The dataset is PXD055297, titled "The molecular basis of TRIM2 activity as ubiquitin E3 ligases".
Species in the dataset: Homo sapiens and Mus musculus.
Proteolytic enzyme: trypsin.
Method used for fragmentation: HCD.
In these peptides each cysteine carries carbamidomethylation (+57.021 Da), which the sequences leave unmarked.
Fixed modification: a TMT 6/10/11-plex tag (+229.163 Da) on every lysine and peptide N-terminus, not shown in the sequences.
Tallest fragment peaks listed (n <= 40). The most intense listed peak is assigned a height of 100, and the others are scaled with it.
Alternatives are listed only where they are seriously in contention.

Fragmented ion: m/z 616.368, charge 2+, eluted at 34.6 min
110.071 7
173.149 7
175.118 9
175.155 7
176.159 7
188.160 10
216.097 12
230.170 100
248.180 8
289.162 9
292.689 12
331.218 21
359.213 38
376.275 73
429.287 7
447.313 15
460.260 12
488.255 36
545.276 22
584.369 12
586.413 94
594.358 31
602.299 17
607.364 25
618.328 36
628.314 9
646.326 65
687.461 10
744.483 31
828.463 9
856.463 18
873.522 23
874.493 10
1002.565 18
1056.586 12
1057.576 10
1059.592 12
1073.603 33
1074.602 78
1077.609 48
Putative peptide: EEGTPLK, secure
PTMs: only the fixed ones | Theoretical neutral mass: 1230.7225 Da | Explained intensity: 62% | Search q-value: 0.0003 | From protein: Polyhomeotic-like protein 2 (Phc2, Q9QWH1) | Residues the ladder does not order: P5-L6
Fragment matches: cleaved tag at 230.170, a1 at 331.218, b1 at 359.213, y1 at 376.275, a2 at 460.260, b2 at 488.255, b3 at 545.276, y3 at 586.413, p-H2O 2+ at 607.364, a4 at 618.328, b4-H2O at 628.314, b4 at 646.326, y4 at 687.461, y5 at 744.483, a6 at 828.463, b6 at 856.463, y6 at 873.522